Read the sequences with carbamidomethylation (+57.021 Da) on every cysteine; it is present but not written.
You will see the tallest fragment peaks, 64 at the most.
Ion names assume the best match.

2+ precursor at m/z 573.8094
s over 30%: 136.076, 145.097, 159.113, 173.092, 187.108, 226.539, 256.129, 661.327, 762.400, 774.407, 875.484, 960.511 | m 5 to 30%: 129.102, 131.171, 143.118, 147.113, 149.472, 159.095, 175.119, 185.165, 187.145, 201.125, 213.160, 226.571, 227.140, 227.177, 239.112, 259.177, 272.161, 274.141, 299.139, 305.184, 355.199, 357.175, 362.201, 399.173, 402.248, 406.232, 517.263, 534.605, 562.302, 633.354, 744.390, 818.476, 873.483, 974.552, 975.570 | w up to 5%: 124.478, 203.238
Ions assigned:
159.113 a2
175.119 y1
185.165 int. VL-CO
187.108 b2
201.125 int. LS
213.160 int. VL
256.129 b3-H2O
274.141 b3
355.199 b4-H2O
402.248 y3
517.263 y4
661.327 y6
774.407 y7
873.483 y8
960.511 y9
Assignment: SVSVLSGDNIR
Conf.: 0.99
Chemical formula: C47H83N15O18
Theoretical neutral mass: 1145.6041 Da
Mass error: +0.2 ppm
Explained intensity: 46%
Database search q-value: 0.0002

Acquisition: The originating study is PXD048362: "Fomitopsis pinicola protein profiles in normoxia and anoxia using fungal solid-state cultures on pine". The biological material was derived from Fomitopsis pinicola. Enzymatic digestion was performed using trypsin. Instrument of acquisition: Orbitrap Exploris 480.